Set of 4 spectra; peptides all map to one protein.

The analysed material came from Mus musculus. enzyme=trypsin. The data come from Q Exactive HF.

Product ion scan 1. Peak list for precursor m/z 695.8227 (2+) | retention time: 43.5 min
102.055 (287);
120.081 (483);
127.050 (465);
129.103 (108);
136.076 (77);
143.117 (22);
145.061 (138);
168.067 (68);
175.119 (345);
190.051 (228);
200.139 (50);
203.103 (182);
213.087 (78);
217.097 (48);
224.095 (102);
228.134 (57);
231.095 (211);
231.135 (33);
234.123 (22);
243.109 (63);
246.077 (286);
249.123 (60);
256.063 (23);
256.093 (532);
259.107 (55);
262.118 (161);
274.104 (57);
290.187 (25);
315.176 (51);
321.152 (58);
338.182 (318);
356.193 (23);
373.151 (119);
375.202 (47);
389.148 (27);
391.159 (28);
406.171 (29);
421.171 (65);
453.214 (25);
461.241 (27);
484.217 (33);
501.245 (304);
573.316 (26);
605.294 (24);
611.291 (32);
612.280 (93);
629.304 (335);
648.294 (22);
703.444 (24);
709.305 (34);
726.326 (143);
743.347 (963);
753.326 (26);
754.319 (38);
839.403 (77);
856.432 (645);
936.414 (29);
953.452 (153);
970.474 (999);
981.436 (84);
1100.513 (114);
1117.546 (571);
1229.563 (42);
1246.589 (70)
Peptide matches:
* (+43.01)-TEFNLNQYYR (prob. 90%)
Ions assigned: 102.06 (E immonium), 120.08 (F immonium), 136.08 (Y immonium), 145.06 (b1+), 175.12 (y1+), 200.14 (internal NL-CO), 228.13 (internal NL), 234.12 (internal FN-CO), 243.11 (internal NQ), 256.09 (b2-H2O+), 262.12 (internal FN), 274.10 (b2+), 321.15 (y2-NH3+), 338.18 (y2+), 356.19 (internal LNQ), 373.15 (internal EFN-H2O), 375.20 (internal FNL), 391.16 (internal EFN), 406.17 (internal NQY), 421.17 (b3+), 484.22 (y3-NH3+), 501.25 (y3+), 611.29 (y4-H2O+), 612.28 (y4-NH3+), 629.30 (y4+), 648.29 (b5+), 726.33 (y5-NH3+), 743.35 (y5+), 839.40 (y6-NH3+), 856.43 (y6+), 953.45 (y7-NH3+), 970.47 (y7+), 1100.51 (y8-NH3+), 1117.55 (y8+), 1229.56 (y9-NH3+), 1246.59 (y9+)

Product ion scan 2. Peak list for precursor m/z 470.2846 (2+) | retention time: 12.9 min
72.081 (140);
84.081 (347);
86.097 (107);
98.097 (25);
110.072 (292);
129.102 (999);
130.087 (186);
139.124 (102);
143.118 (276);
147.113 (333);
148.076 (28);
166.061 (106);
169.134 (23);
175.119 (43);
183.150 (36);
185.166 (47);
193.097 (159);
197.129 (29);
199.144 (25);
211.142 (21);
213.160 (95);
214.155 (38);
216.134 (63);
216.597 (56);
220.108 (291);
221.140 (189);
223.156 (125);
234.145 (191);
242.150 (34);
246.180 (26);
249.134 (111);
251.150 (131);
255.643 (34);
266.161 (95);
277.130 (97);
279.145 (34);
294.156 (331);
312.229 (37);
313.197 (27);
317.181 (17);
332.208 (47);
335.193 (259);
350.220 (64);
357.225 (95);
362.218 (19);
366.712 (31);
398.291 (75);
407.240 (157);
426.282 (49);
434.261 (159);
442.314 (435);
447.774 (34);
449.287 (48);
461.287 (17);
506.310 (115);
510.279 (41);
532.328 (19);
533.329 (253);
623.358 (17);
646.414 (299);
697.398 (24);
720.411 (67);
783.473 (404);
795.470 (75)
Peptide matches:
* (+57.02)-VHIVVTSK (prob. 90%)
Ions assigned: 72.08 (V immonium), 84.08 (K-NH3 immonium), 86.10 (L/I immonium), 110.07 (H immonium), 129.10 (a1+), 130.09 (y1-NH3+), 147.11 (y1+), 185.17 (internal IV-CO), 199.14 (internal VV), 213.16 (internal IV), 216.13 (y2-H2O+), 223.16 (internal HI-CO), 234.15 (y2+), 251.15 (internal HI), 266.16 (a2+), 294.16 (b2+), 312.23 (internal IVV), 317.18 (y3-H2O+), 335.19 (y3+), 350.22 (internal HIV), 407.24 (b3+), 434.26 (y4+), 449.29 (internal HIVV), 506.31 (b4+), 533.33 (y5+), 646.41 (y6+), 783.47 (y7+)

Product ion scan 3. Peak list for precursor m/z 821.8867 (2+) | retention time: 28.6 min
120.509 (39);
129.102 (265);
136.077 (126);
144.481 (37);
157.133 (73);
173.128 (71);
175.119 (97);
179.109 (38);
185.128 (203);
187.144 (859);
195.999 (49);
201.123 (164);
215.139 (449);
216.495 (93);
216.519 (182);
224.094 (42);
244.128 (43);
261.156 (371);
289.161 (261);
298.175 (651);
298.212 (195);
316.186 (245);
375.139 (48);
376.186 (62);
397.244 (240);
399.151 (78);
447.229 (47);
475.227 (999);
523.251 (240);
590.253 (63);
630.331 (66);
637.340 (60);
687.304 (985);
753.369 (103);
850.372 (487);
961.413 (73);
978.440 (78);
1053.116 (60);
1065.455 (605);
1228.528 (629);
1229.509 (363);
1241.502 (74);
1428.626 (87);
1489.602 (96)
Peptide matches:
* TITVYSQYPDGEGGR (prob. 99%)
Ions assigned: 136.08 (Y immonium), 173.13 (internal TV-CO), 175.12 (y1+), 187.14 (a2+), 201.12 (internal TV), 215.14 (b2+), 289.16 (y3+), 298.18 (b3-H2O+), 316.19 (b3+), 397.24 (b4-H2O+), 399.15 (internal PDGE), 475.23 (y5+), 590.25 (y6+), 687.30 (y7+), 850.37 (y8+), 961.41 (y9-NH3+), 978.44 (y9+), 1065.46 (y10+), 1228.53 (y11+), 1428.63 (y13+)

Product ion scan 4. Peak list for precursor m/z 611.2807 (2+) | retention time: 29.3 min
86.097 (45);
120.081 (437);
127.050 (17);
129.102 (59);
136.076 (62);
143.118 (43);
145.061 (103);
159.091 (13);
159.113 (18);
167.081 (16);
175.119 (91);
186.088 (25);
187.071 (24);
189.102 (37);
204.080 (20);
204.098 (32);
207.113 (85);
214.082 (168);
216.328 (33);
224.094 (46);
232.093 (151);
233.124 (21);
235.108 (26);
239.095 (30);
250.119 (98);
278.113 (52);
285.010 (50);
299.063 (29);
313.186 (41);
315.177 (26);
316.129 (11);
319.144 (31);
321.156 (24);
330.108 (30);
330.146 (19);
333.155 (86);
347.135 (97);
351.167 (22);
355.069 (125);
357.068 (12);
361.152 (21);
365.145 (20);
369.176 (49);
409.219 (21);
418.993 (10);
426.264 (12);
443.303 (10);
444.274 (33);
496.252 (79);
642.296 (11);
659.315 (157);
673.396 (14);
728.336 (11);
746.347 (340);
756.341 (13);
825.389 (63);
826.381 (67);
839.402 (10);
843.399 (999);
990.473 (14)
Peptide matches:
* SGSFPSYSAYR (prob. 99%)
Ions assigned: 120.08 (F immonium), 127.05 (b2-H2O+), 136.08 (Y immonium), 145.06 (b2+), 175.12 (y1+), 204.10 (a3+), 207.11 (internal SF-CO), 214.08 (b3-H2O+), 232.09 (b3+), 235.11 (internal SF), 321.16 (y2-NH3+), 361.15 (b4-H2O+), 409.22 (y3+), 496.25 (y4+), 659.32 (y5+), 728.34 (y6-H2O+), 746.35 (y6+), 825.39 (y7-H2O+), 826.38 (y7-NH3+), 843.40 (y7+), 990.47 (y8+)

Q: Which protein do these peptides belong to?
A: Collagen alpha-1(XII) chain (Col12a1, Q60847).